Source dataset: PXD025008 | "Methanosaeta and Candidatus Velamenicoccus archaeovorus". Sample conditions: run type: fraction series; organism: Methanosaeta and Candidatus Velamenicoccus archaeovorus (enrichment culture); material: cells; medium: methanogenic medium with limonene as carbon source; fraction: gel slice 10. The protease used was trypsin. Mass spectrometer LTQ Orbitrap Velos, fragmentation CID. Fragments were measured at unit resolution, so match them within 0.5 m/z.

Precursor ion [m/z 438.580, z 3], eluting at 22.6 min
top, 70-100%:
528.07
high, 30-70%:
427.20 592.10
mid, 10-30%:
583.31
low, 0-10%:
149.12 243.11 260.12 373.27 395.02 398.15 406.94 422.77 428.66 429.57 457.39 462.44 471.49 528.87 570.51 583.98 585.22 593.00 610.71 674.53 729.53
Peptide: MQLEQVKPAAAK
Confidence: secure
Not ruled out: none
Chemical formula: C57H100N16O17S
Monoisotopic mass: 1312.7173 Da
Cleavages seen: 5 of 11
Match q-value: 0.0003
Order not fixed by the main ion series: Q5-K7, P8-K12
Assignments: 457.39 (y5); 406.94 (y8(2+)); 471.49 (y9(2+)); 528.07 (y10(2+)); 592.10 (y11(2+)); 260.12 (b2); 243.11 (b2-NH3); 583.31 (y11-H2O(2+) or y11-NH3(2+))